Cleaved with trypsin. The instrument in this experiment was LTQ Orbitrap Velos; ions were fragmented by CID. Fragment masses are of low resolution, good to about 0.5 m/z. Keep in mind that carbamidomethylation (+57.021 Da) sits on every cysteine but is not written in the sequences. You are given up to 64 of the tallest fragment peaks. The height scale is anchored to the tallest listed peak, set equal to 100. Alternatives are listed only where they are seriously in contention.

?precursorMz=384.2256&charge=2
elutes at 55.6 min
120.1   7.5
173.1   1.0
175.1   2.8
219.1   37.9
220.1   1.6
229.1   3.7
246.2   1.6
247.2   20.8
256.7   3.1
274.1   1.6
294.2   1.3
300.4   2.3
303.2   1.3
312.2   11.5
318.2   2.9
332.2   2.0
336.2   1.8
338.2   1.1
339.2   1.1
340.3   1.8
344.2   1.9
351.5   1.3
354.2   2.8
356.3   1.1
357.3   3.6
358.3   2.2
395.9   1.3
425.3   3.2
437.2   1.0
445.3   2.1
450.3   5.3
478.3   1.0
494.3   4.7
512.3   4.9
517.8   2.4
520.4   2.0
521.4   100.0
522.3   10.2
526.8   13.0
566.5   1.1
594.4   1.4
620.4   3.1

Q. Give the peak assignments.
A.
450.3,y(4)
521.4,y(5)
620.4,y(6)
247.2,b(2)
318.2,b(3)
229.1,b(2)-H2O
219.1,a(2)
522.3,y(5) isotope

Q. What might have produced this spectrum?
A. FVAFVGK
Probability: 90%

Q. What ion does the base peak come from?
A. Peak at m/z 521.4, assigned y(5): the last 5 residues (AFVGK), charge 1+.